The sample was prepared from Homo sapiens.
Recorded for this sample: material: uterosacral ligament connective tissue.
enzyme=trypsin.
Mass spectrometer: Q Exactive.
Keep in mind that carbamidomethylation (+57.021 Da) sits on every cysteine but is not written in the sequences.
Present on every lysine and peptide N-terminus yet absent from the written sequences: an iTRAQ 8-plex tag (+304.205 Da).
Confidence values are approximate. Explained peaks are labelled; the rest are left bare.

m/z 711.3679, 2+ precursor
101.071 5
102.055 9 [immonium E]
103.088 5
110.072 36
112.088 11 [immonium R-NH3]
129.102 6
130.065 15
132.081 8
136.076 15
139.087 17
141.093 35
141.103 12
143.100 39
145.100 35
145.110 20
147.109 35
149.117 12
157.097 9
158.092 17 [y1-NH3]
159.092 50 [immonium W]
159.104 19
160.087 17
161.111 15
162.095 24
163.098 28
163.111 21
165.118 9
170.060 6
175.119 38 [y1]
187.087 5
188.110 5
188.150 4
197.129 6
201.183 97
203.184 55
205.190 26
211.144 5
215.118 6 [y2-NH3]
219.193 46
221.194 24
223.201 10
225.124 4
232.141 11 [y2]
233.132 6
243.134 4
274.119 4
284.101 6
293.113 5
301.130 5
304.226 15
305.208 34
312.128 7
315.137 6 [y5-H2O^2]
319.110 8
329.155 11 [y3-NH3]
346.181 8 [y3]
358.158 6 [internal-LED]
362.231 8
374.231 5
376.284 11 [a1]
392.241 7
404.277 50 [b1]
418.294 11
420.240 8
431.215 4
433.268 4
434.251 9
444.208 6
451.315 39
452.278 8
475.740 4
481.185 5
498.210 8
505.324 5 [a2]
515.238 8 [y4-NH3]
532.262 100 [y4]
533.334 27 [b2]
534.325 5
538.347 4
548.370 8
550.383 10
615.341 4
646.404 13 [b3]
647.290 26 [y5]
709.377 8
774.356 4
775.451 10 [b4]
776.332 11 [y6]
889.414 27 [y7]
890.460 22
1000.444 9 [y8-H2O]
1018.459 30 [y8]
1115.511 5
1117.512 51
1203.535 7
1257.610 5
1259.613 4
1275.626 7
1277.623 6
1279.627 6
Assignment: VELEDWNGR
P(correct): 99%
PTMs: only the fixed ones
Molecular formula: C55[13C]7H96N17[15N]O20
Calculated monoisotopic mass: 1420.7253 Da
Error: -2.9 ppm
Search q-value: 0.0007
From protein: Fibrinogen gamma chain (FGG, P02679)
Location: 274-282
Precursor neutral mass: 1420.721 Da